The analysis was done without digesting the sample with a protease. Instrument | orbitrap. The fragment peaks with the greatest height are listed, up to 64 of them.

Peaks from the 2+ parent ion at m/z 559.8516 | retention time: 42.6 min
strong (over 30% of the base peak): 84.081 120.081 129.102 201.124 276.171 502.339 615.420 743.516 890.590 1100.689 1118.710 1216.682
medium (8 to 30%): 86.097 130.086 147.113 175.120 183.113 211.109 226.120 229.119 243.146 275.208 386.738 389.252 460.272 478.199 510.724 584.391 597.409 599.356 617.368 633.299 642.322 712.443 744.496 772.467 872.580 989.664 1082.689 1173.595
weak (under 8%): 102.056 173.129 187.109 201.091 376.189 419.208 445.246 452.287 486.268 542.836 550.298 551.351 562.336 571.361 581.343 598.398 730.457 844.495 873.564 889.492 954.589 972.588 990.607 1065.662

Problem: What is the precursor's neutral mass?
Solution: 1117.689 Da = 2 × (m/z − 1.00728).

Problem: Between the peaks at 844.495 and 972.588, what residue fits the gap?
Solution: The step is 128.093; lysine (K) has residue mass 128.095 and matches it.

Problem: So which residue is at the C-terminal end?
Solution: It is lysine (K).

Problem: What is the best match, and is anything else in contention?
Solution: EVFKILNKK - 0.99

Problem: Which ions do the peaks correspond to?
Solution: 84.08 is imm(K-NH3), 86.10 is imm(L/I), 102.06 is a1, 120.08 is imm(F), 129.10 is y1-H2O, 130.09 is y1-NH3, 147.11 is y1, 201.12 is a2, 211.11 is b2-H2O, 229.12 is b2, 243.15 is int NK, 275.21 is y2, 276.17 is int FK, 376.19 is b3, 389.25 is y3, 486.27 is b4-H2O, 502.34 is y4, 598.40 is y5-NH3, 599.36 is b5-H2O, 615.42 is y5, 617.37 is b5, 712.44 is b6-H2O, 730.46 is b6, 743.52 is y6, 844.50 is b7, 873.56 is y7-NH3, 890.59 is y7, 954.59 is b8-H2O, 972.59 is b8, 989.66 is y8

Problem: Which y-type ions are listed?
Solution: y1, y2, y3, y4, y5, y6, y7 and y8.

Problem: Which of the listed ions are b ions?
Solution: b2, b3, b5, b6, b7 and b8.

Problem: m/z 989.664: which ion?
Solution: m/z 989.664 represents y8, namely the last 8 residues (VFKILNKK), charge 1+.